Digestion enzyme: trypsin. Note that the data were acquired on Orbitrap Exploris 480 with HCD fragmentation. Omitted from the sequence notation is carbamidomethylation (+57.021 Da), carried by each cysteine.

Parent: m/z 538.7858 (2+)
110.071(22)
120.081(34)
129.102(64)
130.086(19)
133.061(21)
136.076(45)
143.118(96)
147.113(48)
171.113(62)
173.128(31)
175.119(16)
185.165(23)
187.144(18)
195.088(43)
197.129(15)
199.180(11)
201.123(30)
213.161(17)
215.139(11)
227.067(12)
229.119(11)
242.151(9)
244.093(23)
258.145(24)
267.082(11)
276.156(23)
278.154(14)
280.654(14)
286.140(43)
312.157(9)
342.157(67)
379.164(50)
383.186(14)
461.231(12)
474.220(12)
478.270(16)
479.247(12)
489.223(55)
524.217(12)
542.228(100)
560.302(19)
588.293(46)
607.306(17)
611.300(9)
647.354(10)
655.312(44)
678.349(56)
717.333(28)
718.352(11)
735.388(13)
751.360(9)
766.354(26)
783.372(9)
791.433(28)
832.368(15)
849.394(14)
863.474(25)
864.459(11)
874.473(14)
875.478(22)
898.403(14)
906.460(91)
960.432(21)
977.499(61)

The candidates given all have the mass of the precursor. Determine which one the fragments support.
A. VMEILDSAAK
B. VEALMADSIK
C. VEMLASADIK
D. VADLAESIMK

D - VADLAESIMK.

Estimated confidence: 99%
Explained peaks: 147.113 -> y1+, 278.154 -> y2+, 478.270 -> y4+, 607.306 -> y5+, 678.349 -> y6+, 791.433 -> y7+, 906.460 -> y8+, 977.499 -> y9+, 171.113 -> b2+, 286.140 -> b3+, 129.102 -> y1-H2O+, 130.086 -> y1-NH3+, 143.118 -> a2+, 258.145 -> a3+